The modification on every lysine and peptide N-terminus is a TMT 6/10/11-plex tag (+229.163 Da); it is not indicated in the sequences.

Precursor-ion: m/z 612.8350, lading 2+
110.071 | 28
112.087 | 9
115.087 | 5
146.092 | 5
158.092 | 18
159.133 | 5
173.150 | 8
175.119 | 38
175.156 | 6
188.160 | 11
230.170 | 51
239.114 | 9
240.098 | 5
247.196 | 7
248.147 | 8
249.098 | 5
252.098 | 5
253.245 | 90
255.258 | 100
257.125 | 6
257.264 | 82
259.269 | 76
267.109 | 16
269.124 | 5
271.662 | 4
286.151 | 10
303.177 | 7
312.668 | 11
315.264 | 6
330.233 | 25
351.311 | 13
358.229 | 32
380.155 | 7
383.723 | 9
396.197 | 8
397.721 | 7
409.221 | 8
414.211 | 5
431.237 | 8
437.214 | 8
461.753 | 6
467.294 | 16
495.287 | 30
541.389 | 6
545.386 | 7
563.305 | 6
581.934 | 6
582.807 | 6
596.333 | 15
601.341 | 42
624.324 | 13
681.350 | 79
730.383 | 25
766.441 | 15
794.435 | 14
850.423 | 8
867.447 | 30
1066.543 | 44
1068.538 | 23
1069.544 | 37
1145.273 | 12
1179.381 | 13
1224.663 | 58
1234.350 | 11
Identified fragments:
  110.07 immonium H
  112.09 immonium R-NH3
  158.09 y1-NH3
  175.12 y1
  230.17 cleaved tag
  286.15 y2-NH3
  303.18 y2
  330.23 a1
  358.23 b1
  397.72 b5++
  414.21 y3-NH3
  431.24 y3
  437.21 int(HEGL)
  461.75 b6++
  467.29 a2
  495.29 b2
  596.33 a3
  601.34 y5
  624.32 b3
  681.35 b4
  730.38 y6
  766.44 a5
  794.44 b5
  850.42 y7-NH3
  867.45 y7
  1224.66 prec
Candidate: QHEGLQQR (very strong, 99%)
Mods: only the fixed ones; Intensity explained: 46%; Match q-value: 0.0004; Organism: Pisum sativum; Observed mass: 1223.655 Da

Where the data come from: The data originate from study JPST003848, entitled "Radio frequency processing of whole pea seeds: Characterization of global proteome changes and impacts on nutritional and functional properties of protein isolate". Taxon: Lathyrus oleraceus subsp. oleraceus. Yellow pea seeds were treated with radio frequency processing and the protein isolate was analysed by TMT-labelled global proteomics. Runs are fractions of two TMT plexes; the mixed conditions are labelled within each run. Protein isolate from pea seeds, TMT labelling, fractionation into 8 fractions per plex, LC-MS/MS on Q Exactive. The protein sample was treated with trypsin for digestion. MS/MS acquired on Q Exactive.